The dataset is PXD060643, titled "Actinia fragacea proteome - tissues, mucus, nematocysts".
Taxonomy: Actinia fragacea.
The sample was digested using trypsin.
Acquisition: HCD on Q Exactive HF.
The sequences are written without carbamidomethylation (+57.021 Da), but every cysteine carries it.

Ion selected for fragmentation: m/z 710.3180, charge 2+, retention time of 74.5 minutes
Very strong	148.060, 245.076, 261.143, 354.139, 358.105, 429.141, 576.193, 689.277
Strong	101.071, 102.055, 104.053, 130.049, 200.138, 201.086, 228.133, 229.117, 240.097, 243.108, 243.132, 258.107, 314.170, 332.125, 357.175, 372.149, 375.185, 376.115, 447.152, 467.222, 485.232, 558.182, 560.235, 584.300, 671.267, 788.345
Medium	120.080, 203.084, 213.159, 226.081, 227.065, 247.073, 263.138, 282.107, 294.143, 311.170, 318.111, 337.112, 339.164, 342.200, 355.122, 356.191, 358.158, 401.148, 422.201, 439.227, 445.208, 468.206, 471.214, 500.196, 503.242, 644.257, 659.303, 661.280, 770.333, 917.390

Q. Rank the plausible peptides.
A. EDMAELVEQNLE - 0.99

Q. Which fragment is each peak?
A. 101.071 is imm. Q | 102.055 is a1 | 104.053 is imm. M | 130.049 is y1-H2O | 148.060 is y1 | 200.138 is int. NL-CO | 201.086 is int. AE | 203.084 is int. MA | 213.159 is int. LV | 227.065 is b2-H2O | 228.133 is int. NL | 229.117 is int. VE | 240.097 is int. EQ-H2O | 243.108 is int. QN | 243.132 is y2-H2O | 245.076 is b2 | 247.073 is int. DM | 258.107 is int. EQ | 261.143 is y2 | 314.170 is int. AEL | 318.111 is int. DMA | 332.125 is int. MAE | 342.200 is int. ELV | 354.139 is int. EQN-H2O | 356.191 is int. QNL | 357.175 is y3-H2O | 358.105 is b3-H2O | 358.158 is y3-NH3 | 372.149 is int. EQN | 375.185 is y3 | 376.115 is b3 | 429.141 is b4-H2O | 445.208 is int. MAEL | 447.152 is b4 | 471.214 is int. VEQN | 485.232 is y4-H2O | 503.242 is y4 | 558.182 is b5-H2O | 576.193 is b5 | 661.280 is a6 | 671.267 is b6-H2O | 689.277 is b6 | 770.333 is b7-H2O | 788.345 is b7 | 917.390 is b8